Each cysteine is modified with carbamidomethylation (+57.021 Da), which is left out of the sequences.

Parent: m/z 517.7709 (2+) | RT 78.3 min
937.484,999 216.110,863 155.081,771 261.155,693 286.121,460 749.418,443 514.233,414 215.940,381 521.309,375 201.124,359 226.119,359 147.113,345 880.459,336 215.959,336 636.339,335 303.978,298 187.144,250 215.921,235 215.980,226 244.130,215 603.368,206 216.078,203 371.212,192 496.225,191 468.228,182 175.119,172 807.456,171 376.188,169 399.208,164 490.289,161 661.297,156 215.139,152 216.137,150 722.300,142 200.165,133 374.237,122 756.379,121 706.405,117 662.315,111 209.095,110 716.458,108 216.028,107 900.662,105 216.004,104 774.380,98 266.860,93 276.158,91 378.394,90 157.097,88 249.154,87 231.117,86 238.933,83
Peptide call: PGMLDFINK
Probability: 99%
Not ruled out: n/a
Mass error: +0.6 ppm; Backbone bonds with an ion: 8 of 8; Neutral mass: 1033.527 Da; Order taken from the database: none
Peaks accounted for:
- 147.113: y(1)
- 155.081: b(2)
- 244.130: y(2)-NH3
- 261.155: y(2)
- 286.121: b(3)
- 371.212: a(4)
- 374.237: y(3)
- 376.188: int LDF
- 399.208: b(4)
- 496.225: b(5)-H2O
- 514.233: b(5)
- 521.309: y(4)
- 636.339: y(5)
- 661.297: b(6)
- 749.418: y(6)
- 756.379: b(7)-H2O
- 774.380: b(7)
- 880.459: y(7)
- 937.484: y(8)

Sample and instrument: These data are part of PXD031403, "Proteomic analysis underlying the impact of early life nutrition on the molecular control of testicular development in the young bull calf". Taxonomy: Bos taurus. The digestion used trypsin. Spectra were recorded on Q Exactive using HCD fragmentation.